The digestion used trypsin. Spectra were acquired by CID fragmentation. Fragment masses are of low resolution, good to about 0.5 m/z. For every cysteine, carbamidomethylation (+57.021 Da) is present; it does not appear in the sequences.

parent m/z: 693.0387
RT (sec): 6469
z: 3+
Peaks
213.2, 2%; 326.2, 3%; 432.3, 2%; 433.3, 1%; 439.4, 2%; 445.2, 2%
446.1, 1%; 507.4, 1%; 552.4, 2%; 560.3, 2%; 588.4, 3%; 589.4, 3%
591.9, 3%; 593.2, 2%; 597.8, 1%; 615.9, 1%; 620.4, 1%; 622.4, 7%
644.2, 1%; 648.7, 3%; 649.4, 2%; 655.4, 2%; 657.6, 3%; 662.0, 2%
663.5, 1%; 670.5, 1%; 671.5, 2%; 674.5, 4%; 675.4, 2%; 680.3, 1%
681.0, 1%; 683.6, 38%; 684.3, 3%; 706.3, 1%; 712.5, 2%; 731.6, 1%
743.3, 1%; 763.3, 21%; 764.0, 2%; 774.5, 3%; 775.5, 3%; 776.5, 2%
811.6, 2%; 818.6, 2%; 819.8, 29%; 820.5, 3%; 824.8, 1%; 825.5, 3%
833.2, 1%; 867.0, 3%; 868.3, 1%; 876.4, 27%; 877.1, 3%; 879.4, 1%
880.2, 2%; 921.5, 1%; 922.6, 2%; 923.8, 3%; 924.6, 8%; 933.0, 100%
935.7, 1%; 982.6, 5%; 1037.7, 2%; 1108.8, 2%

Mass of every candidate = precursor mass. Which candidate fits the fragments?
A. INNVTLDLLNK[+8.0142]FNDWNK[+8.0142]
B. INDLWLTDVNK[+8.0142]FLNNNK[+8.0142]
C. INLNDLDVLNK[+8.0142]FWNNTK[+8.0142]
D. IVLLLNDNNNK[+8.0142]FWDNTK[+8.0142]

Answer: D (IVLLLNDNNNK[+8.0142]FWDNTK[+8.0142]). In terms of matched b and y ions, the counts are 7 for A, 4 for B, 4 for C and 14 for D.

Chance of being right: 99%
Matched peaks: y9 2+ 591.9, y12 2+ +NDN 763.3, y13 2+ +L 819.8, y14 2+ +L 876.4, y15 2+ +L 933.0, y16 2+ +V 982.6, b2 +IV 213.2, b3 +L 326.2